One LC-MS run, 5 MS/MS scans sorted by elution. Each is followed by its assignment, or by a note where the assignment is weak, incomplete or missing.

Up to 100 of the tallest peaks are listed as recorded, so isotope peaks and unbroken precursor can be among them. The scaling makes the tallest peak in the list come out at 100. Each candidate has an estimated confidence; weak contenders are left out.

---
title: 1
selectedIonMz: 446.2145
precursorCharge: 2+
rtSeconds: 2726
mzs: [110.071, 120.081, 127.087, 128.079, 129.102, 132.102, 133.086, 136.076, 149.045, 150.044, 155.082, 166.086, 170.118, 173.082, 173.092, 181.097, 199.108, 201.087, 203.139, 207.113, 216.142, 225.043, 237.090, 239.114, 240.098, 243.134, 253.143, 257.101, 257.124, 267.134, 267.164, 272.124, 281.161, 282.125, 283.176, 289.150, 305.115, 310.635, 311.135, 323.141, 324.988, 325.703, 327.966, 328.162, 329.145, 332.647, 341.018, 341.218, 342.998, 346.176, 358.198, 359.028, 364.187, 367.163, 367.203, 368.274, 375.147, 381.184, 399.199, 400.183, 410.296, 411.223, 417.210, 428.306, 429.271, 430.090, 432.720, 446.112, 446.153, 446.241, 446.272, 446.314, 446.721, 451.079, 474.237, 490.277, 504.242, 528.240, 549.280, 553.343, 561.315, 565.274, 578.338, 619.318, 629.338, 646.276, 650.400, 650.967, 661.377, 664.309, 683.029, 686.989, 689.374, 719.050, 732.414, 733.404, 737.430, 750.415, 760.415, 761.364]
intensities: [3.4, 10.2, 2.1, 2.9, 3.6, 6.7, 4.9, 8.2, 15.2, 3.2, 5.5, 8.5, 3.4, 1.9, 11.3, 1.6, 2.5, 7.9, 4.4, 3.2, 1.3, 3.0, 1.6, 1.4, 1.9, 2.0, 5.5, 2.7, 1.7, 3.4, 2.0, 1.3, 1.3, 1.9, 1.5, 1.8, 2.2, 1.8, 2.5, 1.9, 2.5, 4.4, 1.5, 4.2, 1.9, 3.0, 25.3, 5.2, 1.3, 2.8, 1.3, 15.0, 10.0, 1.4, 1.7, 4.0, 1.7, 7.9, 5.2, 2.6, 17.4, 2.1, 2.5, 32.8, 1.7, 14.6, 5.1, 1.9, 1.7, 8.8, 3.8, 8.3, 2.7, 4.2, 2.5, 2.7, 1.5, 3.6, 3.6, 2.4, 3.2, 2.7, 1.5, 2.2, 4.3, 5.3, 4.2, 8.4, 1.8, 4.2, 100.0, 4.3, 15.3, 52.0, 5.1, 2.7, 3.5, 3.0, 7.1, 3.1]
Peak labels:
- immonium F, 120.081
- y1, 166.086
- a2, 173.092
- b2, 201.087
- y2, 267.134
- b3, 272.124
- y3-H2O, 346.176
- y3, 364.187
- b4, 400.183
- y4-H2O, 474.237
- b5, 528.240
Putative peptide: AEAQQPTF
Certainty: medium

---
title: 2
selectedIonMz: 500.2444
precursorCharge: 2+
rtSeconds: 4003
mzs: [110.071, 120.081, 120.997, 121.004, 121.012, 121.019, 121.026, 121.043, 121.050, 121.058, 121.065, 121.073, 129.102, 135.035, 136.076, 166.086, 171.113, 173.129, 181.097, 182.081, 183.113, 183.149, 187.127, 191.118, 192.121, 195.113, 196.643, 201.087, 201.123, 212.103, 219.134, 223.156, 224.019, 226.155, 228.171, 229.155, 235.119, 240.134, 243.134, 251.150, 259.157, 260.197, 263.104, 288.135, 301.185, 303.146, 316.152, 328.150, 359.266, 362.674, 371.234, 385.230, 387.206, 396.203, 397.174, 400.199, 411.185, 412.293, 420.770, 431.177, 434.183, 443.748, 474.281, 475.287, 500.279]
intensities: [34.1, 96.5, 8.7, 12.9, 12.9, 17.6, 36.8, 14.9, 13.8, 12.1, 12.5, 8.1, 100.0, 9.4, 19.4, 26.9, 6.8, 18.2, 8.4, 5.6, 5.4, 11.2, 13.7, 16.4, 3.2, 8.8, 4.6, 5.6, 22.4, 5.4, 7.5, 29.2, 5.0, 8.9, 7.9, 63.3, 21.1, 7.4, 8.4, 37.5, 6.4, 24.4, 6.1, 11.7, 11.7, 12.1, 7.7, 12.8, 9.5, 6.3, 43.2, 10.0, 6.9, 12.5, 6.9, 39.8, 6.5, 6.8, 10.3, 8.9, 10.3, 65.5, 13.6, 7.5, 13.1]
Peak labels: none
Putative peptide: not identified

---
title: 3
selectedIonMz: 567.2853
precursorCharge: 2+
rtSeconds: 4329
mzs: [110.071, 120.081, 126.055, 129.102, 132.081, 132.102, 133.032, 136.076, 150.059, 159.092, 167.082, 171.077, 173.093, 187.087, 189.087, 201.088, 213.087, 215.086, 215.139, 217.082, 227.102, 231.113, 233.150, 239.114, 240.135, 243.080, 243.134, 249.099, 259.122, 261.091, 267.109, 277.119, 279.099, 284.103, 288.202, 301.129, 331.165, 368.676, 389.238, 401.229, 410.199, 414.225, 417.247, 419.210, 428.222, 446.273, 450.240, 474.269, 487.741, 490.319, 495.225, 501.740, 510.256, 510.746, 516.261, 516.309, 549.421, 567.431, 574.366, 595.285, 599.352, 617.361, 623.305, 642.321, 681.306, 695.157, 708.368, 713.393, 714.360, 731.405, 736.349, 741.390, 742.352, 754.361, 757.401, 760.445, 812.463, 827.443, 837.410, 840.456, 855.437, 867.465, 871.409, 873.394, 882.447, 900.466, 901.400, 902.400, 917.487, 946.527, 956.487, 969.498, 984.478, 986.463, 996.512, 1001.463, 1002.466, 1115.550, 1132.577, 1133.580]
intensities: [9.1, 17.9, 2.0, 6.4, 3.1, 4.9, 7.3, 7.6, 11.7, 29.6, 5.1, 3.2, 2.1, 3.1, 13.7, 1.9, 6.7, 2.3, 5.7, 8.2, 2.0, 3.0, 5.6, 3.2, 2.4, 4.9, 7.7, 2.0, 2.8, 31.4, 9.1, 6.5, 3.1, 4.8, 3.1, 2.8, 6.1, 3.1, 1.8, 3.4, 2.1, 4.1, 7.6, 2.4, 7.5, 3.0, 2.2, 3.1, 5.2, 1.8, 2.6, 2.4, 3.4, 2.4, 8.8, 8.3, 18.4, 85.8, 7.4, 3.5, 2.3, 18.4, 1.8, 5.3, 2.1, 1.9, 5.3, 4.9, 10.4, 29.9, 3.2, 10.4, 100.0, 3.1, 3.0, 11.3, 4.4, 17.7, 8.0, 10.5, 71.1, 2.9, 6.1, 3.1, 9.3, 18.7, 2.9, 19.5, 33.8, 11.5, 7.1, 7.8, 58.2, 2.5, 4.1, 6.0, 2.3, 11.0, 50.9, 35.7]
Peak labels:
- y1, 132.102
- immonium W, 159.092
- a2, 189.087
- b2, 217.082
- y2, 288.202
- y3, 417.247
- y7-H2O 2+, 450.240
- b8 2+, 501.740
- y4, 516.309
- y5-H2O, 599.352
- y5, 617.361
- y6-H2O, 713.393
- y6, 731.405
- y7-NH3, 900.466
- y7, 917.487
Putative peptide: SEWNTVERL
Certainty: high
Molecular formula: C49H76N14O17 | Backbone bonds with an ion: 7 of 8
Probable co-eluting peptide: FPRDPEIEM/2 at m/z 567.27, with y1 150.059, y2 279.099, b3 401.229, b6 742.352, b7 855.437, b8 984.478, y8 986.463

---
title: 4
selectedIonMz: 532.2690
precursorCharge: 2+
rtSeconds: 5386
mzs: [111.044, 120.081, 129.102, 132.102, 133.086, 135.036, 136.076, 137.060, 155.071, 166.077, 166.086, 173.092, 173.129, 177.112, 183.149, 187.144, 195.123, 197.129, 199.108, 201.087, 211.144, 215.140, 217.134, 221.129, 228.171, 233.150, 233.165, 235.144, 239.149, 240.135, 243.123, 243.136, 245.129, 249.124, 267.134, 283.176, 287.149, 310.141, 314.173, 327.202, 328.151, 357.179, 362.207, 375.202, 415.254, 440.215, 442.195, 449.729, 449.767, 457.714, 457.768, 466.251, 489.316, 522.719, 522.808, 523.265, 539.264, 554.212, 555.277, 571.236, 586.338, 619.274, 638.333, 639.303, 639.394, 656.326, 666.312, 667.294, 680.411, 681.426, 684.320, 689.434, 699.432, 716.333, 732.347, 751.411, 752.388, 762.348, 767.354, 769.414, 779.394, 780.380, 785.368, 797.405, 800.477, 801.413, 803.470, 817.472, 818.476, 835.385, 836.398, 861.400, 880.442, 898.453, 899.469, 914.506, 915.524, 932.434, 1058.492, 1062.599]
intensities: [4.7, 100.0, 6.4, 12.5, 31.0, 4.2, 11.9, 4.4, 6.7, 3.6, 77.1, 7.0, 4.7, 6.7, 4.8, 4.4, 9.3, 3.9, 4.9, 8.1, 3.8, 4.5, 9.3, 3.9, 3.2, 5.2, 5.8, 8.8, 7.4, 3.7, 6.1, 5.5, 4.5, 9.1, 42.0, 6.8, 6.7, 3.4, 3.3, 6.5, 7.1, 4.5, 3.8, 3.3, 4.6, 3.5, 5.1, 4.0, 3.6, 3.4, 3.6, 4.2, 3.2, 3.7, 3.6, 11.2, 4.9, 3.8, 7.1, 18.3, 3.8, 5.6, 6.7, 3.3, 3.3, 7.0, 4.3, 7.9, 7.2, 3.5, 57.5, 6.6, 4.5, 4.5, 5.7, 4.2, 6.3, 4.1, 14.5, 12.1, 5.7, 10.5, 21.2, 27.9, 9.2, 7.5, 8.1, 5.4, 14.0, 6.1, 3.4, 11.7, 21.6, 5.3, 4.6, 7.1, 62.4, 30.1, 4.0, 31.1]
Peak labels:
- immonium F, 120.081
- y1, 166.086
- a2, 183.149
- int(LT-CO), 187.144
- int(LT-H2O), 197.129
- int(PT), 199.108
- b2, 211.144
- int(LT), 215.140
- int(EL), 243.136
- y2-H2O, 249.124
- y2, 267.134
- int(PTE-H2O), 310.141
- int(PTE), 328.151
- int(NEL), 357.179
- y3-H2O, 362.207
- int(PTEN), 442.195
- precursor-H2O 2+, 523.265
- b5, 555.277
- int(PTENE), 571.236
- a6, 656.326
- b6-H2O, 666.312
- b6-NH3, 667.294
- b6, 684.320
- a7, 769.414
- b7-H2O, 779.394
- b7-NH3, 780.380
- b7, 797.405
- y7-H2O, 835.385
- b8-H2O, 880.442
- b8, 898.453
- y8-H2O, 932.434
Putative peptide: LPTENELTF
Certainty: fairly high
Molecular formula: C48H74N10O17 | Backbone bonds with an ion: 5 of 8

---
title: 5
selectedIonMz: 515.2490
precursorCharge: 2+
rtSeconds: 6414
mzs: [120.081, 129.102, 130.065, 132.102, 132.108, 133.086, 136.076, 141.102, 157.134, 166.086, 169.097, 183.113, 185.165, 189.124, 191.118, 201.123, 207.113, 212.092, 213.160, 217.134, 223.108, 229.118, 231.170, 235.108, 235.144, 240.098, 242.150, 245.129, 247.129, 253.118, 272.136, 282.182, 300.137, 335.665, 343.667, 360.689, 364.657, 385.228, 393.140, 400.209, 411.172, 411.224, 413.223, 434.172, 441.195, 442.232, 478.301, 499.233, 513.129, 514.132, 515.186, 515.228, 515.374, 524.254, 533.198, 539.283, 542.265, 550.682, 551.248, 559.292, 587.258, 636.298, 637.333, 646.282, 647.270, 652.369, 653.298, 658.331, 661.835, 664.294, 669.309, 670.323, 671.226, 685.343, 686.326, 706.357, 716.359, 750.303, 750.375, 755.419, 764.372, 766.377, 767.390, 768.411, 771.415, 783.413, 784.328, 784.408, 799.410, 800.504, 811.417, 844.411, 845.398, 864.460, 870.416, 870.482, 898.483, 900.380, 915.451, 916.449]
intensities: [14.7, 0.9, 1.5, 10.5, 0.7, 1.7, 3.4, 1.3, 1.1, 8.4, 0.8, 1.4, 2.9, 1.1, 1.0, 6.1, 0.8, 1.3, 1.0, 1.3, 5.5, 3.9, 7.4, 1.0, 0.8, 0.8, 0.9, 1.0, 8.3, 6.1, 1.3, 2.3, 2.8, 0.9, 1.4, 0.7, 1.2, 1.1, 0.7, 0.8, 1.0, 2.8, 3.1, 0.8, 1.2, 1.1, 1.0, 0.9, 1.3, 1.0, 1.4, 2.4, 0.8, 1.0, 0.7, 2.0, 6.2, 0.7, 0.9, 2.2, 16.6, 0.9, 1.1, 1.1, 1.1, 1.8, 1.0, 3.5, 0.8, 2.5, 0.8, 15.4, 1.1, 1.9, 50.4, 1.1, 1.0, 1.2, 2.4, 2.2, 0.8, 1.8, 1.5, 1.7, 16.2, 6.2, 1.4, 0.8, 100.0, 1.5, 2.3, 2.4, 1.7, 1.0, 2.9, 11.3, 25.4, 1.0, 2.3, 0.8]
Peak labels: none
Putative peptide: none found

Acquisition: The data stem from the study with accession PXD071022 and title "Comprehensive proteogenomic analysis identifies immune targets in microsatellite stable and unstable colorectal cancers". In terms of species, the sample is from Homo sapiens. No protease was used to prepare these peptides. Data were collected on Orbitrap Ascend.